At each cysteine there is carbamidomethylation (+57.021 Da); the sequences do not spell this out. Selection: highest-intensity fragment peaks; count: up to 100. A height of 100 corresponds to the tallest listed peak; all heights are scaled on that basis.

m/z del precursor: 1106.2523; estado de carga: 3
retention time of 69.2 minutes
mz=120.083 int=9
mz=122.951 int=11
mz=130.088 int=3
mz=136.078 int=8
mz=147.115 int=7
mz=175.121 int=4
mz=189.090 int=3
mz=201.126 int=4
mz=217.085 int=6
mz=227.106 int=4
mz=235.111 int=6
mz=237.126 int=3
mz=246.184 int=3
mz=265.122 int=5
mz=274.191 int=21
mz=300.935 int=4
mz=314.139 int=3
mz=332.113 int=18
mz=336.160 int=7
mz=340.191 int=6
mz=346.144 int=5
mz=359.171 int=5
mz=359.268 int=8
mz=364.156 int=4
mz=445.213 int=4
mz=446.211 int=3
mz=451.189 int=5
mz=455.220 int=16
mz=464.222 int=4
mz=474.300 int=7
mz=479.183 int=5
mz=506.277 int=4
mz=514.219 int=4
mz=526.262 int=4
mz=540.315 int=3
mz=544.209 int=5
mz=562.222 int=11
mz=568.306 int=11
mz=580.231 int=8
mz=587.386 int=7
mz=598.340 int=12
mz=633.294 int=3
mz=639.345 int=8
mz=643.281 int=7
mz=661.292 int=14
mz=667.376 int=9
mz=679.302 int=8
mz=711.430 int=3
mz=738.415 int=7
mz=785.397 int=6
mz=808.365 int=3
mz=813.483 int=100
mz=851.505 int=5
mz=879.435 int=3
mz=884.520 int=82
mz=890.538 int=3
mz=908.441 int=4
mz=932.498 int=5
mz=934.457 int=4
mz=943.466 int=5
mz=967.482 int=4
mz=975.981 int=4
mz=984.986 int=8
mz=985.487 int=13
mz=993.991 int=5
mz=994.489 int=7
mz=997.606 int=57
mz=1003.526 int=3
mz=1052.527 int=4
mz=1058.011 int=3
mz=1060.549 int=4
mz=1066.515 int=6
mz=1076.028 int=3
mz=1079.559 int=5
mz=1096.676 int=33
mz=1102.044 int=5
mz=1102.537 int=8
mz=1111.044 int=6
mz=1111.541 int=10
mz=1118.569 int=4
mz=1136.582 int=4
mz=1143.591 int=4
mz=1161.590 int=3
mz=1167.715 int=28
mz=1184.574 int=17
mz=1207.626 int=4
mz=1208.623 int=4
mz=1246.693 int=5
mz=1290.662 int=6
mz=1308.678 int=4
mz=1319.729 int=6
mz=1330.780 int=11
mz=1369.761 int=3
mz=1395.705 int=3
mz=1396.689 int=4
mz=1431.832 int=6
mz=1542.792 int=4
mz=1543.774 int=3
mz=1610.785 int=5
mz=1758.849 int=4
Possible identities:
- SEDFTVFTTRPDTLFGATYAVLAPELDLVK	firm, 99%
Modified residues: none; Elemental formula: C153H234N34O48; Calculated mass: 3315.6915 Da; Mass error: +13.1 ppm; Intensity explained: 74%; Cleavages seen: 20 of 29; Protein: Leucine--tRNA ligase (leuS, A0AAW9K734); Position in protein: 238-267; Residues the ladder does not order: S1-E2, F7-R10, P11-L14, G16-A17, P24-E25
Assignments: [(120.083, "F immonium"), (130.088, "y1-NH3+"), (136.078, "Y immonium"), (147.115, "y1+"), (189.090, "a2+"), (201.126, "int TV"), (217.085, "b2+"), (227.106, "int PE"), (235.111, "int YA"), (237.126, "int TY-CO"), (246.184, "y2+"), (265.122, "int TY"), (314.139, "int PDT"), (332.113, "b3+"), (336.160, "int ATY"), (340.191, "int PEL"), (346.144, "int DFT-H2O"), (359.268, "y3+"), (364.156, "int DFT"), (451.189, "a4+"), (455.220, "int PELD"), (474.300, "y4+"), (479.183, "b4+"), (506.277, "int FTTR"), (562.222, "b5-H2O+"), (568.306, "int PELDL"), (580.231, "b5+"), (587.386, "y5+"), (661.292, "b6-H2O+"), (667.376, "int PELDLV"), (679.302, "b6+"), (808.365, "b7-H2O+"), (813.483, "y7+"), (879.435, "b15++"), (884.520, "y8+"), (934.457, "b17-H2O++"), (943.466, "b17++"), (984.986, "b18-H2O++"), (985.487, "b18-H2O++ isotope"), (993.991, "b18++"), (994.489, "b18++ isotope"), (997.606, "y9+"), (1066.515, "b19-H2O++"), (1096.676, "y10+"), (1102.044, "b20-H2O++"), (1102.537, "b20-NH3++"), (1111.044, "b20++"), (1111.541, "b20++ isotope"), (1167.715, "y11+"), (1184.574, "b10+"), (1319.729, "y24++"), (1330.780, "y12+"), (1431.832, "y13+"), (1610.785, "b14+")]

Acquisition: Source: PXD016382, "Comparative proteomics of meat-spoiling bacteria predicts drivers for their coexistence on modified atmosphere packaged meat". Recorded for this sample: material: bacterial cells; medium: meat simulation medium; time: exponential growth phase. The protease here was trypsin. Note that the data were acquired on Q Exactive HF-X with HCD fragmentation.